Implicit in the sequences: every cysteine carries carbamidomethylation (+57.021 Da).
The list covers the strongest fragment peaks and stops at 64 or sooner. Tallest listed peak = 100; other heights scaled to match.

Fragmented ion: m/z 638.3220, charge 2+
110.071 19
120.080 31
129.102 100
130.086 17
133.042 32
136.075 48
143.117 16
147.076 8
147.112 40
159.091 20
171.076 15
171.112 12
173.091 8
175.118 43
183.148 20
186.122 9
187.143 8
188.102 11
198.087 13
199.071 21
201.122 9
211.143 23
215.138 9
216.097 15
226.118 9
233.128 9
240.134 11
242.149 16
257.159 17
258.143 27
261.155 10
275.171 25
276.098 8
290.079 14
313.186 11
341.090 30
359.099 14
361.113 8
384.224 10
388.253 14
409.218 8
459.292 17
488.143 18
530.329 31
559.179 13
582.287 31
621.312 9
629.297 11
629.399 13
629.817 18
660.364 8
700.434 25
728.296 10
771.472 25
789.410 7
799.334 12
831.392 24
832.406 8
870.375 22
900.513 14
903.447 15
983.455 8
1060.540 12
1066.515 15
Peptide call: QSCEAAVAAIQK
ID confidence: 99%
Monoisotopic mass: 1274.6289 Da
Explained intensity: 52%
Bonds covered: 10 of 11
Precursor neutral mass: 1274.629 Da
Order not fixed by the main ion series: Q1-S2
Peak identities:
110.071 19 ?
120.080 31 ?
129.102 100 y1-H2O
130.086 17 y1-NH3
133.042 32 imm(C(cam))
136.075 48 ?
143.117 16 ?
147.076 8 ?
147.112 40 y1
159.091 20 ?
171.076 15 ?
171.112 12 ?
173.091 8 ?
175.118 43 ?
183.148 20 ?
186.122 9 ?
187.143 8 ?
188.102 11 a2
198.087 13 b2-H2O
199.071 21 b2-NH3
201.122 9 ?
211.143 23 ?
215.138 9 ?
216.097 15 b2
226.118 9 ?
233.128 9 ?
240.134 11 ?
242.149 16 internal-AAV
257.159 17 y2-H2O
258.143 27 y2-NH3
261.155 10 ?
275.171 25 y2
276.098 8 ?
290.079 14 ?
313.186 11 internal-AIQ
341.090 30 ?
359.099 14 b3-NH3
361.113 8 ?
384.224 10 internal-AAIQ
388.253 14 y3
409.218 8 ?
459.292 17 y4
488.143 18 b4-NH3
530.329 31 y5
559.179 13 b5-NH3
582.287 31 ?
621.312 9 ?
629.297 11 ?
629.399 13 y6
629.817 18 ?
660.364 8 ?
700.434 25 y7
728.296 10 b7-H2O
771.472 25 y8
789.410 7 ?
799.334 12 b8-H2O
831.392 24 ?
832.406 8 ?
870.375 22 b9-H2O
900.513 14 y9
903.447 15 ?
983.455 8 b10-H2O
1060.540 12 y10
1066.515 15 ?

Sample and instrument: The digest was prepared with trypsin. The instrument in this experiment was Orbitrap Exploris 480; ions were fragmented by HCD.